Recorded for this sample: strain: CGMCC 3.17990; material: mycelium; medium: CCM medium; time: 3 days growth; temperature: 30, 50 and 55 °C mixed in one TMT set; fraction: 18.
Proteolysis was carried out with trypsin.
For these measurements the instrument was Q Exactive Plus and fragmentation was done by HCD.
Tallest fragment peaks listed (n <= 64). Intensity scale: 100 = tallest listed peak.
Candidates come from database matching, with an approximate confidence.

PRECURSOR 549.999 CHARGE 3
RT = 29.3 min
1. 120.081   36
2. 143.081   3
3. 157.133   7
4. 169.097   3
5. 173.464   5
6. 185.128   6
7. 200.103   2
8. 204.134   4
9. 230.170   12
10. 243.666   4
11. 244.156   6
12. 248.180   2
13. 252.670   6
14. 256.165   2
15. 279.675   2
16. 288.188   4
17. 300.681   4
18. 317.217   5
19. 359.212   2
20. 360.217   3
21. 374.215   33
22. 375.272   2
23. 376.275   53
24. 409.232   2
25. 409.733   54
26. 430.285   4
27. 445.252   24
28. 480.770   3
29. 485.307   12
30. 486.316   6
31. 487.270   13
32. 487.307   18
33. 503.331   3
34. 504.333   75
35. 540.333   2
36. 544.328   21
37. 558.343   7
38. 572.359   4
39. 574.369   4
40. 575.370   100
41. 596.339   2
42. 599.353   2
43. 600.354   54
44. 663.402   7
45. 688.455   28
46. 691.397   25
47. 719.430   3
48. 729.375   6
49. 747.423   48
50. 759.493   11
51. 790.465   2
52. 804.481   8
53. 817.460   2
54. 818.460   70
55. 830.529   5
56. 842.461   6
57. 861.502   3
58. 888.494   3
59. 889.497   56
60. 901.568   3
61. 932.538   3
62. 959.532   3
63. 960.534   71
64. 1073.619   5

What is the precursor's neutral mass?
1646.975 Da, where the mass equals 3 times (m/z − 1.00728).

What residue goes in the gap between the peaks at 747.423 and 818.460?
The gap amounts to 71.037; the matching residue is alanine (A) at residue mass 71.037.

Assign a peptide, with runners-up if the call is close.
{"(tmt)-EQLFAAALAQK(tmt)": 0.99}

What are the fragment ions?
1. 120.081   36 imm F
2. 143.081   3 internal AA
3. 157.133   7 internal AL-CO
4. 169.097   3 ?
5. 173.464   5 ?
6. 185.128   6 internal AL
7. 200.103   2 internal AQ
8. 204.134   4 ?
9. 230.170   12 whole tag
10. 243.666   4 ?
11. 244.156   6 y(2)-NH3^2
12. 248.180   2 ?
13. 252.670   6 y(2)^2
14. 256.165   2 internal AAL
15. 279.675   2 y(3)-NH3^2
16. 288.188   4 y(3)^2
17. 300.681   4 ?
18. 317.217   5 ?
19. 359.212   2 b(1)
20. 360.217   3 ?
21. 374.215   33 ?
22. 375.272   2 ?
23. 376.275   53 y(1)
24. 409.232   2 ?
25. 409.733   54 ?
26. 430.285   4 ?
27. 445.252   24 ?
28. 480.770   3 ?
29. 485.307   12 ?
30. 486.316   6 ?
31. 487.270   13 b(2)
32. 487.307   18 y(2)-NH3
33. 503.331   3 ?
34. 504.333   75 y(2)
35. 540.333   2 ?
36. 544.328   21 prec-NH3^3
37. 558.343   7 y(3)-NH3
38. 572.359   4 a(3)
39. 574.369   4 ?
40. 575.370   100 y(3)
41. 596.339   2 ?
42. 599.353   2 ?
43. 600.354   54 b(3)
44. 663.402   7 ?
45. 688.455   28 y(4)
46. 691.397   25 ?
47. 719.430   3 a(4)
48. 729.375   6 ?
49. 747.423   48 b(4)
50. 759.493   11 y(5)
51. 790.465   2 a(5)
52. 804.481   8 ?
53. 817.460   2 ?
54. 818.460   70 b(5)
55. 830.529   5 y(6)
56. 842.461   6 ?
57. 861.502   3 a(6)
58. 888.494   3 ?
59. 889.497   56 b(6)
60. 901.568   3 y(7)
61. 932.538   3 a(7)
62. 959.532   3 ?
63. 960.534   71 b(7)
64. 1073.619   5 b(8)

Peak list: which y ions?
y1, y2, y3, y4, y5, y6 and y7.

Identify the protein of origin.
mitogen-activated protein kinase (CTHT_0016570, G0S2A7, Chaetomium thermophilum), residues 190 to 200.

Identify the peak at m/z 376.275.
Identity of m/z 376.275: y(1) - the last residue (K), charge 1+.

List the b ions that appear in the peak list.
b1, b2, b3, b4, b5, b6, b7 and b8.